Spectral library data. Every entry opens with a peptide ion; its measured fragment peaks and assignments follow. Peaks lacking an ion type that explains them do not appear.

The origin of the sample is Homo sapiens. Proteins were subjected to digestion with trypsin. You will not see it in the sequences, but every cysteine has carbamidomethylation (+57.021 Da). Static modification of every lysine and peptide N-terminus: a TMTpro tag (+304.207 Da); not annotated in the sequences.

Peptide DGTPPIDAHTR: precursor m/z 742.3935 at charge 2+
pk 175.118 123 (y1); pk 209.102 103 (int. AH); pk 276.166 51 (y2); pk 396.198 48 (y3-NH3);
pk 413.224 54 (y3); pk 420.240 125 (b1); pk 423.223 176 (int. PPID); pk 467.235 61 (y4-NH3);
pk 477.262 69 (b2); pk 484.261 999 (y4); pk 494.259 56 (int. PPIDA); pk 550.314 83 (a3);
pk 578.309 188 (b3); pk 582.261 44 (y5-NH3); pk 631.318 58 (int. PPIDAH); pk 809.425 51 (y7);
pk 889.451 122 (y8-NH3); pk 906.477 303 (y8); pk 1000.525 78 (b7); pk 1046.536 51 (y10-H2O);
pk 1064.546 557 (y10); pk 1071.562 45 (b8)
Match confidence: confident, 99%

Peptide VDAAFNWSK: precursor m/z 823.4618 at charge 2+
pk 159.091 69 (W immonium); pk 305.214 434 (intact tag); pk 376.287 332 (a1); pk 404.282 422 (b1);
pk 451.319 400 (y1); pk 519.309 999 (b2); pk 538.351 486 (y2); pk 562.351 91 (a3);
pk 590.346 648 (b3); pk 633.388 144 (a4); pk 661.383 877 (b4); pk 724.430 357 (y3);
pk 780.457 192 (a5); pk 808.451 427 (b5); pk 821.447 47 (y4-NH3); pk 838.473 303 (y4);
pk 894.499 102 (a6); pk 922.494 654 (b6); pk 985.541 200 (y5); pk 1056.578 117 (y6);
pk 1080.578 144 (a7); pk 1108.573 143 (b7); pk 1127.615 163 (y7); pk 1195.606 70 (b8);
pk 1242.641 132 (y8)
Match confidence: confident, 99%

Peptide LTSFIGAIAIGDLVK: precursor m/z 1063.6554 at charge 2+
pk 305.213 398 (intact tag); pk 390.302 311 (a1); pk 418.297 634 (b1); pk 451.319 937 (y1);
pk 519.345 355 (b2); pk 550.387 191 (y2); pk 606.377 263 (b3); pk 663.470 216 (y3);
pk 725.450 261 (a4); pk 735.435 163 (b4-H2O); pk 753.445 694 (b4); pk 835.519 347 (y5);
pk 866.528 607 (b5); pk 923.550 658 (b6); pk 948.606 123 (y6); pk 966.591 118 (a7);
pk 994.586 999 (b7); pk 1019.640 241 (y7); pk 1107.671 529 (b8); pk 1132.716 106 (y8);
pk 1178.706 301 (b9); pk 1242.763 117 (y10-H2O); pk 1260.784 151 (y10); pk 1291.794 122 (b10)
Match confidence: confident, 99%

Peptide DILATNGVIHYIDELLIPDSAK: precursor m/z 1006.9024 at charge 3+
pk 301.129 76 (int. HY); pk 305.214 55 (intact tag); pk 420.241 178 (b1); pk 451.319 173 (y1);
pk 529.240 67 (int. HYID); pk 533.325 139 (b2); pk 609.388 255 (y3); pk 646.409 192 (b3);
pk 669.888 61 (b10++); pk 717.445 249 (b4); pk 724.415 60 (y4); pk 818.493 139 (b5);
pk 821.467 999 (y5); pk 934.551 96 (y6); pk 989.557 126 (b7); pk 1047.635 58 (y7);
pk 1088.625 179 (b8); pk 1201.708 157 (b9)
Match confidence: confident, 99%